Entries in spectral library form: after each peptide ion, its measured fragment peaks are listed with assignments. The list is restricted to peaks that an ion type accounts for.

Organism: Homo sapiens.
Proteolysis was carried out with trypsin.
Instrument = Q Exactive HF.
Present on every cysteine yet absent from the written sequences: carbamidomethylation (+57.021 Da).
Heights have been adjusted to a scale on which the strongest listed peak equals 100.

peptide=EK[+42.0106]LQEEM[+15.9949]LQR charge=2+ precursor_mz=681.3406
126.09 100 immonium K(ac)-NH3
175.12 19 y1
282.14 100 b2-H2O
300.15 36 b2
303.18 12 y2
395.23 25 b3-H2O
416.26 16 y3
692.34 18 y5
757.38 17 y6-CH4SO
821.38 32 y6
885.44 34 y7-CH4SO
932.41 10 y7-NH3
949.45 27 y7
998.52 33 y8-CH4SO
1062.52 29 y8
Reliability: 95%